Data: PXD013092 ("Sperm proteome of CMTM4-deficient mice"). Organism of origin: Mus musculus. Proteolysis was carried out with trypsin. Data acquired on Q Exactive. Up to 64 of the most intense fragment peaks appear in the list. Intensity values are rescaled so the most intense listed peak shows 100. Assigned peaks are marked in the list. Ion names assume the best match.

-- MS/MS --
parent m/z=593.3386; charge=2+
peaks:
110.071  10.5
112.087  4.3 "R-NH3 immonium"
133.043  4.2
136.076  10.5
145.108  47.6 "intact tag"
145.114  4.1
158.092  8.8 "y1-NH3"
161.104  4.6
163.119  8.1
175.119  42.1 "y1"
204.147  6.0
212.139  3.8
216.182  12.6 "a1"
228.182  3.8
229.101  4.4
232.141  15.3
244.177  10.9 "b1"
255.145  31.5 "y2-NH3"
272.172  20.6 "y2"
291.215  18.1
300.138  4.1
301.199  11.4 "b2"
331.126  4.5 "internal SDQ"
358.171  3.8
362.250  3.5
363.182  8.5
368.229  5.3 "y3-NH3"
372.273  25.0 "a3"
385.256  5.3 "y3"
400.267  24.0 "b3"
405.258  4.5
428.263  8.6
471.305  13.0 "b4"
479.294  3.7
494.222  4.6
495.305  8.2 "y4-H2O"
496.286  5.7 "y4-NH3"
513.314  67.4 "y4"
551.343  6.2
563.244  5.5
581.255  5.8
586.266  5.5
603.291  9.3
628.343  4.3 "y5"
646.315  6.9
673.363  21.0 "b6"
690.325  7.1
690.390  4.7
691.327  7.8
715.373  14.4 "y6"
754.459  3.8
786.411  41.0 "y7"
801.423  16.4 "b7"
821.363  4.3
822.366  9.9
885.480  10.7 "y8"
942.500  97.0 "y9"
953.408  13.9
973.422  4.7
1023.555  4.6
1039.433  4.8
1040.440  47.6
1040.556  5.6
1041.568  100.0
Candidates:
#1 [iTRAQ4plex]-VGVASDQLPR: 0.99
Theoretical neutral mass: 1184.6635 Da
Explained intensity: 58%
Cleavages seen: 9 of 9
Source protein: B box and SPRY domain-containing protein (Bspry, Q80YW5)
Position in protein: 348-357
Species: Mus musculus
Order not shown by the fragments: none